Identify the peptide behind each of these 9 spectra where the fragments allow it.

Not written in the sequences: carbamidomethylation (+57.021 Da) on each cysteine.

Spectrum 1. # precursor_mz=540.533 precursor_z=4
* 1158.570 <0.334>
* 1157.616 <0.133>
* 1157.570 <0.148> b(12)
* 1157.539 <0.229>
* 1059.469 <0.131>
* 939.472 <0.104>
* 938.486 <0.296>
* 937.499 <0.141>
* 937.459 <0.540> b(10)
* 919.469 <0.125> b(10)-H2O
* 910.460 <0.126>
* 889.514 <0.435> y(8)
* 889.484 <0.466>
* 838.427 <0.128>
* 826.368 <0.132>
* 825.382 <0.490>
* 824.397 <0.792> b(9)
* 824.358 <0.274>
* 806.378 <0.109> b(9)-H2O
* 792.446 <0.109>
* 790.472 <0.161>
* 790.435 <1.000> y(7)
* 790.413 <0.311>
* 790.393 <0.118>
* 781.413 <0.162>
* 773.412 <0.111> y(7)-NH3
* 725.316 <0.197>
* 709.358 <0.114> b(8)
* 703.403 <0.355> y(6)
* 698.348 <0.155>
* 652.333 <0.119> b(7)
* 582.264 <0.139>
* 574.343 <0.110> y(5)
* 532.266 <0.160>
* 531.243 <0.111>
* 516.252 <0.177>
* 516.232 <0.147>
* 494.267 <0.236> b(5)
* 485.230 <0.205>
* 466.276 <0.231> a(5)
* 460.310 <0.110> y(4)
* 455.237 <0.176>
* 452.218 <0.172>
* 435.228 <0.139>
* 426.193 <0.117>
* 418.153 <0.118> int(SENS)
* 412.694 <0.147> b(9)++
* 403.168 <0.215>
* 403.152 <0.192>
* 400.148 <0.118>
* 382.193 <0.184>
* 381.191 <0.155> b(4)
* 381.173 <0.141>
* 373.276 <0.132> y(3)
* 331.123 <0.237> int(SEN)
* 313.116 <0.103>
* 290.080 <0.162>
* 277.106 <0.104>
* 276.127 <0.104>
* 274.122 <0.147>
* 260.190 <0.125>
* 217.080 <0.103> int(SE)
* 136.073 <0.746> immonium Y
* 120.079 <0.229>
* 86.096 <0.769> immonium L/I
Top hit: VGSHITGGDIYGIVSENSLIK
Conf.: near certain
Chemical formula: C95H155N25O32; Monoisotopic mass: 2158.1270 Da; Precursor neutral mass: 2158.103 Da

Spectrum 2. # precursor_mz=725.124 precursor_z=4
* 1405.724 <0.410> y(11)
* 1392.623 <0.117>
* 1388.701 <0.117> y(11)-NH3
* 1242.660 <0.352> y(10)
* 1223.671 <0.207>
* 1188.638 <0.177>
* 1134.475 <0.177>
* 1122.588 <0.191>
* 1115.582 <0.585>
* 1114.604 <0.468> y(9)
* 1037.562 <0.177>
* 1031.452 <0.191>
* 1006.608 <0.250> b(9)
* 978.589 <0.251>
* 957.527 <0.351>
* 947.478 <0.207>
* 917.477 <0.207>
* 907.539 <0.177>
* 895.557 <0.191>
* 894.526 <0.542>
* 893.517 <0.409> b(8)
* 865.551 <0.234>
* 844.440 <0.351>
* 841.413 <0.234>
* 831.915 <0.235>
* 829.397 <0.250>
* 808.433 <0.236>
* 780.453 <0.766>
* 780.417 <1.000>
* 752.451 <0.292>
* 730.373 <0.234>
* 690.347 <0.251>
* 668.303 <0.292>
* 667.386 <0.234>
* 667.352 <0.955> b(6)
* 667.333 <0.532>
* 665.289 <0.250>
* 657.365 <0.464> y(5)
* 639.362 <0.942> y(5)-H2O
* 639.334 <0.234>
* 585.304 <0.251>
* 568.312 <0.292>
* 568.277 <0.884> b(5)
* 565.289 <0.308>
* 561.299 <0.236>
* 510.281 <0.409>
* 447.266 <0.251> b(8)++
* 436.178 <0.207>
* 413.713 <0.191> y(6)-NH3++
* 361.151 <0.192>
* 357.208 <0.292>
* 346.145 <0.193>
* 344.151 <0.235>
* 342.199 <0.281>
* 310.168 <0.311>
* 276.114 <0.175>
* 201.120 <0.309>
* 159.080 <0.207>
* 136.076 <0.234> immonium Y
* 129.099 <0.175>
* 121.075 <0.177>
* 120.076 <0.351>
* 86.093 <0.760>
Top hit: RAEPNVLLLDAGDQYQGTIWFTVYK
Conf.: very likely
Chemical formula: C134H201N33O39; Monoisotopic mass: 2896.4759 Da; Precursor neutral mass: 2896.467 Da

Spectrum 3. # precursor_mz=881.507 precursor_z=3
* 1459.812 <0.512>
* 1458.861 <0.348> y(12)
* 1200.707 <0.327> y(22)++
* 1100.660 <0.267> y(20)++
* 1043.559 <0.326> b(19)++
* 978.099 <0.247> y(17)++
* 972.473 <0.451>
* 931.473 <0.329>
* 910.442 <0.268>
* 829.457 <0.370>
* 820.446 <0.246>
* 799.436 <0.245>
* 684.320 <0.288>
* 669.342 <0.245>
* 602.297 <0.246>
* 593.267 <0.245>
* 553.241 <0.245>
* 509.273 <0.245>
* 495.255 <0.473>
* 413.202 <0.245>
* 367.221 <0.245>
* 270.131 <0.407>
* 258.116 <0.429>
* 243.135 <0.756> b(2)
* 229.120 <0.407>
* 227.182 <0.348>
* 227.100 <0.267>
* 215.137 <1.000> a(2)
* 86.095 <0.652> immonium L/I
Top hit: EIISSASVVGLKPYVENIWALLLK
Conf.: toss-up
Precursor neutral mass: 2641.499 Da

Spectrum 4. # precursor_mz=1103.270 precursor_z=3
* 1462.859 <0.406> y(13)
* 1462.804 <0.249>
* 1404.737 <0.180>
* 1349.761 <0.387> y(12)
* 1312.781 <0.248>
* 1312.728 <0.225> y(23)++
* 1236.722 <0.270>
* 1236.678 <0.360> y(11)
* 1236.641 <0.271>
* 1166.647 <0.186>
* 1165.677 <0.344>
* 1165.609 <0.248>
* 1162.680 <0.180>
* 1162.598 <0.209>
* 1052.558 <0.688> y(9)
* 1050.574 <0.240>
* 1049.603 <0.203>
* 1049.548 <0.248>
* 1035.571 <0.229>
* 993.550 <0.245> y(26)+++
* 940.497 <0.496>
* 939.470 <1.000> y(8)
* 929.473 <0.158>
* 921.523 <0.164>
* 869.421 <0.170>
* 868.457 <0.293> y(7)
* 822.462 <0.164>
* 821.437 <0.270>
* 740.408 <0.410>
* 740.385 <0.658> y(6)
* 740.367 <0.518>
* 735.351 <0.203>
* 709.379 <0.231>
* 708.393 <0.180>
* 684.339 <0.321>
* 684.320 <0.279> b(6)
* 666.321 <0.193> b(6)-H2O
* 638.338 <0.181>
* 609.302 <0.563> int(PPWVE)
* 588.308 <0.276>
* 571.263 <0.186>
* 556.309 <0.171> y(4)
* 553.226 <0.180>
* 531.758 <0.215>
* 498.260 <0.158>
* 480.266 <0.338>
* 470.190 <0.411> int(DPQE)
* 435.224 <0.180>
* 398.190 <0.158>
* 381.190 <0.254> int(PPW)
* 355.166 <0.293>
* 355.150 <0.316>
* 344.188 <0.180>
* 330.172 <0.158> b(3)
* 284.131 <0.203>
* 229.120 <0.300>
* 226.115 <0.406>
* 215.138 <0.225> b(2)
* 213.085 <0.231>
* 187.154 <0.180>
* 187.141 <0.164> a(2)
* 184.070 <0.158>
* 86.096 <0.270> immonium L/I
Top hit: TIDPQEPPWVEVLVEILLALLAQPSHLMR
Conf.: very likely
Chemical formula: C153H247N37O42S; Monoisotopic mass: 3306.8050 Da; Precursor neutral mass: 3306.788 Da

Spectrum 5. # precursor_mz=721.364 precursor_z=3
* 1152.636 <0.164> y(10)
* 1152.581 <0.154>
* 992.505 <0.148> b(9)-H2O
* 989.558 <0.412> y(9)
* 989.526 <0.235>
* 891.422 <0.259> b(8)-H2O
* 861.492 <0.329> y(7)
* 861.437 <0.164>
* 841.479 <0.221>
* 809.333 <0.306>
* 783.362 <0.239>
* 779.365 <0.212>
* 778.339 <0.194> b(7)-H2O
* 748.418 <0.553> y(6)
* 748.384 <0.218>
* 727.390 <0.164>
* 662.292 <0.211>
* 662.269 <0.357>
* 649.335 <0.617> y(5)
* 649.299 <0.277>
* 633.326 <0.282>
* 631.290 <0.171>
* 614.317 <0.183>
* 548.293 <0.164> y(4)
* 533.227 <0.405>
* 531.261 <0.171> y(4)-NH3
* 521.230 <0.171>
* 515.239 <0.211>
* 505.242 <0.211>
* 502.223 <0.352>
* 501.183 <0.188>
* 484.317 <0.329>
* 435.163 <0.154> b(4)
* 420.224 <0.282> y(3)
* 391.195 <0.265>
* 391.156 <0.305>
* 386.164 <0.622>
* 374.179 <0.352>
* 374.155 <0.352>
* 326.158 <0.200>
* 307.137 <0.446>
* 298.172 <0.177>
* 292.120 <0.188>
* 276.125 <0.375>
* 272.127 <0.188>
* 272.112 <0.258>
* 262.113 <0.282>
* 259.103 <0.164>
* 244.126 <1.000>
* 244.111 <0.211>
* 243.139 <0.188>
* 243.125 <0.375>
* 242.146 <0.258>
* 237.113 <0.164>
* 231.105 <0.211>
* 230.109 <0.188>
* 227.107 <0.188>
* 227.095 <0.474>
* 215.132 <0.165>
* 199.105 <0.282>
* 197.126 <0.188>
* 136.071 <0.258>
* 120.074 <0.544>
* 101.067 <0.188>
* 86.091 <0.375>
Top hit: MSSELFTLTYGALVTQLCK
Conf.: very likely
Chemical formula: C96H156N22O30S2; Monoisotopic mass: 2161.0799 Da; Precursor neutral mass: 2161.070 Da

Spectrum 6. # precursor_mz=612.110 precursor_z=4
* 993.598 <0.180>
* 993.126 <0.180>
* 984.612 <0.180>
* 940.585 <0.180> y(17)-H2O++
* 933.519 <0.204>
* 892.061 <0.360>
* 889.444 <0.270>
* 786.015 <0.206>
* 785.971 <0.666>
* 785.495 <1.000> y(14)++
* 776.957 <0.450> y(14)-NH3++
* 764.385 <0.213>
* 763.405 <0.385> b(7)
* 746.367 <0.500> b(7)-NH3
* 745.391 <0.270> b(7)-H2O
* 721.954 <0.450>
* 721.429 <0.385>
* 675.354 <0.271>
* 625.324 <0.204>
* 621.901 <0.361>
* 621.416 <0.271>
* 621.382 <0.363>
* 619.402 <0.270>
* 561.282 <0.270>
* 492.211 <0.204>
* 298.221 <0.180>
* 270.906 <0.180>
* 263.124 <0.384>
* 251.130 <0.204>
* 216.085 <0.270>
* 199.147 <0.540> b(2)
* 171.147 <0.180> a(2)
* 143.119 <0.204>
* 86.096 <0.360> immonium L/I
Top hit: VVVYSNTIQSIIAIIRAMGRLK
Conf.: toss-up
Precursor neutral mass: 2444.411 Da

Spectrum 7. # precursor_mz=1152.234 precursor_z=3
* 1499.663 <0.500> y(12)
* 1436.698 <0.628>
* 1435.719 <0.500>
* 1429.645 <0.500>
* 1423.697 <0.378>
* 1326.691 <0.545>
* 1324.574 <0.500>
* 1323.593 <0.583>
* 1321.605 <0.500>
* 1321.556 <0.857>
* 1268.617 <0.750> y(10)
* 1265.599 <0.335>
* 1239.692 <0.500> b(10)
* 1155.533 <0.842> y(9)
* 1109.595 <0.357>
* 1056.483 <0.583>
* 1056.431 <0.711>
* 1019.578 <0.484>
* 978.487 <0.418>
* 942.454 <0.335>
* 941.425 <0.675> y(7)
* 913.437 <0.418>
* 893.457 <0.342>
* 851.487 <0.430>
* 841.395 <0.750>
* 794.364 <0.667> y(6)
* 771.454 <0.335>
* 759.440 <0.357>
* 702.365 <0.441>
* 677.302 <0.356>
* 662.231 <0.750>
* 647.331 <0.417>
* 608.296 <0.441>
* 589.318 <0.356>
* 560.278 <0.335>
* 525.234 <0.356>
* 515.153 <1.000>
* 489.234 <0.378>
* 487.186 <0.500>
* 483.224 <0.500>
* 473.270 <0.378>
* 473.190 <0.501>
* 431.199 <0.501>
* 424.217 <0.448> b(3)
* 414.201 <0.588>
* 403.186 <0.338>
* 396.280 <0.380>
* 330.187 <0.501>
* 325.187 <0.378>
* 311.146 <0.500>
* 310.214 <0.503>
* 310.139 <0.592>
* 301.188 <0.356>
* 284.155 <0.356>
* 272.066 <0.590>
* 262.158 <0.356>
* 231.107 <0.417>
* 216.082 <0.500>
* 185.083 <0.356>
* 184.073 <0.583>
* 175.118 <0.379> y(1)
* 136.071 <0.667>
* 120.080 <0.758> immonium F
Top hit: FYILNTLFNLPETYLLACLVDFFTNCPR
Conf.: very likely
Chemical formula: C163H240N36O43S2; Monoisotopic mass: 3453.7141 Da; Precursor neutral mass: 3453.680 Da

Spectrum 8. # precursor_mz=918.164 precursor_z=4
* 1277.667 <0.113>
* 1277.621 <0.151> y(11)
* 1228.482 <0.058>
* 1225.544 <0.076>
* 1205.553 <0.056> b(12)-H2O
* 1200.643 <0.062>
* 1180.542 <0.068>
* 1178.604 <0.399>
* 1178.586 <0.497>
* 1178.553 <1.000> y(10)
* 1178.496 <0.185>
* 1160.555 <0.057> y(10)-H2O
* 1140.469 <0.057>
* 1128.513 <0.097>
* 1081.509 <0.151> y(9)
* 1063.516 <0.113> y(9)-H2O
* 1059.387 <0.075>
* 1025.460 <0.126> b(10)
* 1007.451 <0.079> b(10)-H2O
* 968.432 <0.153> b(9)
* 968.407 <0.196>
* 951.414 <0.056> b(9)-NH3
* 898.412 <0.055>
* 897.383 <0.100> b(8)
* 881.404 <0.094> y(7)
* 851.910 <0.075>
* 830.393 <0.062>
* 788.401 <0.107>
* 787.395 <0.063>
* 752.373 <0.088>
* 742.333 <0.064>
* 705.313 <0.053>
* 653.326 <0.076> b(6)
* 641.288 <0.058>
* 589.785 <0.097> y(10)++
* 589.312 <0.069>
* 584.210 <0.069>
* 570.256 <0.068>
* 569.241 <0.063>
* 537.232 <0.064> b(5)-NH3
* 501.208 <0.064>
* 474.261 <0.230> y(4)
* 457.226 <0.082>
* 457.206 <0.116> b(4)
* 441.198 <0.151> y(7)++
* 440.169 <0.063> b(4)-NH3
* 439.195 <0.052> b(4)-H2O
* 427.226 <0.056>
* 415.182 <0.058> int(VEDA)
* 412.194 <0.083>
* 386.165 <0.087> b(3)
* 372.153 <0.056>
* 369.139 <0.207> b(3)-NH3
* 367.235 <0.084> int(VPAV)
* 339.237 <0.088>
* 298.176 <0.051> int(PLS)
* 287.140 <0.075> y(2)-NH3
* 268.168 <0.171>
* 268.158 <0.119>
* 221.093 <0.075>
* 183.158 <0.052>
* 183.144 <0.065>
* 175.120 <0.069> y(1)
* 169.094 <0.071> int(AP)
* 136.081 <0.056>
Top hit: QEQAPVEDAGPTGANEDDSDVPAVVPLSEYDAVER
Conf.: very likely
Chemical formula: C154H237N41O63; Monoisotopic mass: 3668.6602 Da; Precursor neutral mass: 3668.627 Da

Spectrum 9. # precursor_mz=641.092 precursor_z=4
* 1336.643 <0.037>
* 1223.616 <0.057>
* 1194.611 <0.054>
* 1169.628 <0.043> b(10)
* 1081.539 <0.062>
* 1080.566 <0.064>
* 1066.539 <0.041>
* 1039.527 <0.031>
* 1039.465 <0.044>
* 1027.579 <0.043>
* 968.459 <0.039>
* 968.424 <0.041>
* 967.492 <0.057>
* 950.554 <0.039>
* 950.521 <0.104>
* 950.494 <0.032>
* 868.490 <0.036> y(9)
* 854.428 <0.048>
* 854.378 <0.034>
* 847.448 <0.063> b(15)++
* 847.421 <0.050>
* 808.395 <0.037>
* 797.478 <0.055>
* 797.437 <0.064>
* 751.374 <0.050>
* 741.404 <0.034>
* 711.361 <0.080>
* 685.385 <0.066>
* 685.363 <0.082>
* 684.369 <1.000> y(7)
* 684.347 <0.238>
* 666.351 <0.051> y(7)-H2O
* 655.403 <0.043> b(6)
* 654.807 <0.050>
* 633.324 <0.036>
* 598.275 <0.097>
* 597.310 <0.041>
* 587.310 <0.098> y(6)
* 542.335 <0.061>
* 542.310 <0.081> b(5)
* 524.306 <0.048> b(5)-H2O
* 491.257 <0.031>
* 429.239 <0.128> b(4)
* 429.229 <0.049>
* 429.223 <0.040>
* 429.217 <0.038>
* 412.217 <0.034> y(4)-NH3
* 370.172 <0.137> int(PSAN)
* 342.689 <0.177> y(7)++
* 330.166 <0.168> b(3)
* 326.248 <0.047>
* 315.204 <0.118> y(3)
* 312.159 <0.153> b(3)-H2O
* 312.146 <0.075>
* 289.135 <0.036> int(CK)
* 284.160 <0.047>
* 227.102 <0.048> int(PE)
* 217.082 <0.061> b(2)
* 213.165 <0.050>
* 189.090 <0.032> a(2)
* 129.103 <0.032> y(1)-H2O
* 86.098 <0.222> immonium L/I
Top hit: DTIVLLCKPEPELNAAIPSANPAK
Conf.: very likely
Chemical formula: C113H189N29O36S; Monoisotopic mass: 2560.3571 Da; Precursor neutral mass: 2560.339 Da

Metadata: Biological source: Homo sapiens. Protease used: trypsin. The experiment used TripleTOF 5600 as its mass spectrometer.